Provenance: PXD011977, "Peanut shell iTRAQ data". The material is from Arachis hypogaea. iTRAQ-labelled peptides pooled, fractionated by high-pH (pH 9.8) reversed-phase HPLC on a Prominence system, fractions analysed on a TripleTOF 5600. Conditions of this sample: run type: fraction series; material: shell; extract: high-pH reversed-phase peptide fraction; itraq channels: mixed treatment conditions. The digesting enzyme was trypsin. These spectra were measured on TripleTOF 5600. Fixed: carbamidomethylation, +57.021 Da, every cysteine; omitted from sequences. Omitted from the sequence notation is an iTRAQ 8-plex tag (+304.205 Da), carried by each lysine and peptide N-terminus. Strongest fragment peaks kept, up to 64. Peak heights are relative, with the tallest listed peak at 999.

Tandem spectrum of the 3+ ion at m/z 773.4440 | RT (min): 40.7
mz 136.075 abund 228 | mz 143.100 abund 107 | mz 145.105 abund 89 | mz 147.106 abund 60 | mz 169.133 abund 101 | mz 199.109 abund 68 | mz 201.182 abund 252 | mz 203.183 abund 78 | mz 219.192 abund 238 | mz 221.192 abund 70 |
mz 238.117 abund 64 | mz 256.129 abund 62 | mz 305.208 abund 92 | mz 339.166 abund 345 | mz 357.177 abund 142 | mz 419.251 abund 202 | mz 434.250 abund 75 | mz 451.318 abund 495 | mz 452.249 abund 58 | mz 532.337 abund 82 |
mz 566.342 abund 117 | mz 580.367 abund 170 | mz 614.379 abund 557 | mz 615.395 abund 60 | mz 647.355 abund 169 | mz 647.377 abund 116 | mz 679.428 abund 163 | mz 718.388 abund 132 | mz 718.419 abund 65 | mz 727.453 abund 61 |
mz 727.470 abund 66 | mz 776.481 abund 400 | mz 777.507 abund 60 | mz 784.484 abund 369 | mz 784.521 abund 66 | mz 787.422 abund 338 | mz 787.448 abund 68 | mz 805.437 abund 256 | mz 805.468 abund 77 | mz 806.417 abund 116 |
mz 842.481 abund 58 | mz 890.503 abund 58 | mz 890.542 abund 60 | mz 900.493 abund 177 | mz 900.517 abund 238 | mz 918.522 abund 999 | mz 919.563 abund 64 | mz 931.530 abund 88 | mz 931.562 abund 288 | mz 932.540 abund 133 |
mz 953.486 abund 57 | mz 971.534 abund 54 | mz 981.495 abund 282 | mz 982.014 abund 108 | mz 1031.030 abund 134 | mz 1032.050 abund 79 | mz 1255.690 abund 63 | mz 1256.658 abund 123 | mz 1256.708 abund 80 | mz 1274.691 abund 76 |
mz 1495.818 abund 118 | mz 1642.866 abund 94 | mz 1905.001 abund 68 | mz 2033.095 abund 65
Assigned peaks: 136.075 immonium Y; 199.109 int(PT); 238.117 int(PTG-18); 256.129 int(PTG); 357.177 int(PTGT); 419.251 b1; 451.318 y1; 532.337 b2; 614.379 y2; 647.377 b3; 727.470 y3; 784.484 y4; 787.422 b5-18; 805.437 b5; 900.517 b6-18; 918.522 b6; 931.562 y5; 1256.658 b10-18; 1274.691 b10
Proposed peptides:
- NIDASIPTGTIFGIYK - very high
PTMs: only the fixed ones; Chemical formula: C93[13C]14H172N24[15N]2O30; Monoisotopic mass: 2317.3143 Da; Precursor error: -1.8 ppm; Share of listed intensity explained: 48%; Bonds covered: 11 of 15; Organism: Arachis hypogaea